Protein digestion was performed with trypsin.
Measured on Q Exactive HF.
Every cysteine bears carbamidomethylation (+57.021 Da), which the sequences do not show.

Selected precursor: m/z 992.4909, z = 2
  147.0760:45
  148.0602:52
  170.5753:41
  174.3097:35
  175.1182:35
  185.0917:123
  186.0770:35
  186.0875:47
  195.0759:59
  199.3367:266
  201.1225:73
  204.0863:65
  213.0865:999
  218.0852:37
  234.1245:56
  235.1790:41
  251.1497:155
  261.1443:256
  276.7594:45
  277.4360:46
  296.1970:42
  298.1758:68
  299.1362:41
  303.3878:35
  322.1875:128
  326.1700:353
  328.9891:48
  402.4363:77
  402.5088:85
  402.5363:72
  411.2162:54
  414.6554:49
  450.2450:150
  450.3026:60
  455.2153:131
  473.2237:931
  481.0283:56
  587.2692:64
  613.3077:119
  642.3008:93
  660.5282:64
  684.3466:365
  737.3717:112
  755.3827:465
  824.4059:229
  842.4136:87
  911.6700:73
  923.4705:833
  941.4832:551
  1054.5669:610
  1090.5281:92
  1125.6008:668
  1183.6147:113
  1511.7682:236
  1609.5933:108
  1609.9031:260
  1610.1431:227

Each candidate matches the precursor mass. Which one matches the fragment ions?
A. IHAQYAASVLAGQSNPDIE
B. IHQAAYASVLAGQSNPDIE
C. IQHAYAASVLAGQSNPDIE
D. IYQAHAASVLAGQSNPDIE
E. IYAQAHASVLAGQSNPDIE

The answer is IHAQYAASVLAGQSNPDIE, option A. Count the b and y ions that match: 15 for A, 13 for B, 13 for C, 12 for D and 11 for E.

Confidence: confident, 99%
Annotated peaks:
m/z 148.0602: y1
m/z 185.0917: int(PD-CO)
m/z 186.0875: int(GQ)
m/z 213.0865: int(PD)
m/z 251.1497: b2
m/z 261.1443: y2
m/z 299.1362: int(SNP)
m/z 322.1875: b3
m/z 326.1700: int(PDI)
m/z 450.2450: b4
m/z 455.2153: y4-H2O
m/z 473.2237: y4
m/z 587.2692: y5
m/z 613.3077: b5
m/z 684.3466: b6
m/z 737.3717: b7-H2O
m/z 755.3827: b7
m/z 824.4059: b8-H2O
m/z 842.4136: b8
m/z 923.4705: b9-H2O
m/z 941.4832: b9
m/z 1054.5669: b10
m/z 1125.6008: b11
m/z 1511.7682: b15